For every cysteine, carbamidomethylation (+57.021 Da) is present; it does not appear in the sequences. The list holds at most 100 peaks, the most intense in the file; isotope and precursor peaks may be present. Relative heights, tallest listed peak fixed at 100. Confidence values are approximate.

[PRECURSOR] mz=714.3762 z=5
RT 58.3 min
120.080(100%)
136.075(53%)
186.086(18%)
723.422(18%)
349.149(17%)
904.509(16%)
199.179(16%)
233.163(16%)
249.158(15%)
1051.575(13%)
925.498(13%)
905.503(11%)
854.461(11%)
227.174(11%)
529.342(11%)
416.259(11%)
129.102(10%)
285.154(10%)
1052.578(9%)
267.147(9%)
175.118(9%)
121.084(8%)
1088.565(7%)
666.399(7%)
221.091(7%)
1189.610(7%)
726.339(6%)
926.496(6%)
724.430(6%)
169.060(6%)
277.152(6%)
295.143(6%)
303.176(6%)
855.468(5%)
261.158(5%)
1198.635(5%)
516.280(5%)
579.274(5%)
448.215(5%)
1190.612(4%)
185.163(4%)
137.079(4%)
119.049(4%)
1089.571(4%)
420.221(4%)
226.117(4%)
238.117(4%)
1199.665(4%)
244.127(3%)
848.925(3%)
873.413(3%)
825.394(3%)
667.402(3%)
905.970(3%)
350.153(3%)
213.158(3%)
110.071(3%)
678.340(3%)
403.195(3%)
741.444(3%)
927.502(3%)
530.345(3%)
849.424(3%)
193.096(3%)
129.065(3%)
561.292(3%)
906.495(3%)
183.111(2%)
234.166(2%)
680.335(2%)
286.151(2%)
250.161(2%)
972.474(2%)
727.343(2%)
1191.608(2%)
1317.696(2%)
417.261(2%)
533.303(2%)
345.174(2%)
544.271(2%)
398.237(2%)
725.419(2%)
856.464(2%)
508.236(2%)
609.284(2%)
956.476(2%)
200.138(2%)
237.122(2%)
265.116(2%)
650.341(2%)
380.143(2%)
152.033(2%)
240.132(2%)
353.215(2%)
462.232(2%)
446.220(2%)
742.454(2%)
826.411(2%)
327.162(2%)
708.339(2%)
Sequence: ILVKETGYFFIYGQVLYTDKTYAMGHLIQR
Probability correct: 99%
Modifications: none; Source protein: Tumor necrosis factor ligand superfamily member 13B (TNFSF13B, Q9Y275); Position in protein: 185-214; Protein's organism: Homo sapiens
Fragment ions: 175.118 y1; 303.176 y2; 416.259 y3; 529.342 y4; 666.399 y5; 723.422 y6; 854.461 y7; 925.498 y8; 1088.565 y9; 1189.610 y10; 1317.696 y11; 848.925 y14^2; 227.174 b2; 741.444 b7; 904.509 b8; 1051.575 b9; 1198.635 b10; 286.151 y2-NH3; 199.179 a2; 185.163 internal-LV-CO; 186.086 internal-GQ; 193.096 internal-GY-CO; 213.158 internal-LV; 221.091 internal-GY; 233.163 internal-FI-CO; 237.122 internal-YT-CO; 244.127 internal-DK; 249.158 internal-IY-CO; 261.158 internal-FI; 265.116 internal-YT; 267.147 internal-FF-CO; 277.152 internal-IY; 285.154 internal-GQV; 295.143 internal-FF; 327.162 internal-TDK-H2O; 345.174 internal-TDK; 349.149 internal-YGQ; 380.143 internal-YTD; 398.237 internal-GQVL; 446.220 internal-TDKT; 448.215 internal-YGQV; 462.232 internal-IYGQ; 508.236 internal-YTDK; 110.071 imm. H; 120.080 imm. F; 136.075 imm. Y; 121.084 imm. F+i; 137.079 imm. Y+i; 234.166 internal-FI-CO+i; 250.161 internal-IY-CO+i; 350.153 internal-YGQ+i; 417.261 y3+i; 530.345 y4+i; 667.402 y5+i; 724.430 y6+i; 742.454 b7+i; 849.424 y14^2+i; 855.468 y7+i; 856.464 y7+2i; 926.496 y8+i; 927.502 y8+2i; 1052.578 b9+i; 1089.571 y9+i; 1190.612 y10+i; 1191.608 y10+2i

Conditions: Sample organism: Homo sapiens. The protease here was trypsin. Fragmentation mode: HCD.